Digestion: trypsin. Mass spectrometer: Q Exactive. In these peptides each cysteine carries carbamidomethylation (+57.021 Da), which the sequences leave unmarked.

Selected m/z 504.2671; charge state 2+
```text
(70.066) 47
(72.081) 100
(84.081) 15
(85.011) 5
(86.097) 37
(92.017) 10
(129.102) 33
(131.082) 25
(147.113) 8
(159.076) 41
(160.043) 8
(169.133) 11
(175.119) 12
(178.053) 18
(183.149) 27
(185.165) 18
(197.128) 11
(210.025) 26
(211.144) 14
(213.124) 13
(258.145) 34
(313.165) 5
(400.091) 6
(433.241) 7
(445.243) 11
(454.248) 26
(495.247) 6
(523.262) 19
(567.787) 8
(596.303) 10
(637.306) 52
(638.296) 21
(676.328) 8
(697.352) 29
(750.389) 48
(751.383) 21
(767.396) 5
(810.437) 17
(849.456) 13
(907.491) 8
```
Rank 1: SAVINANYR
How sure: confident, 99%
Modified residues: none
Elemental formula: C43H70N14O14
Precursor mass error: +0.1 ppm
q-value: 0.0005
Observed mass: 1006.520 Da
Order not fixed by the main ion series: S1-A2, A6-Y8
Assigned peaks:
| m/z | ion |
|---|---|
| 72.081 | Imm-V |
| 86.097 | Imm-L/I |
| 131.082 | a2 |
| 159.076 | b2 |
| 175.119 | y1 |
| 258.145 | b3 |
| 523.262 | y4 |
| 637.306 | y5 |
| 750.389 | y6 |
| 849.456 | y7 |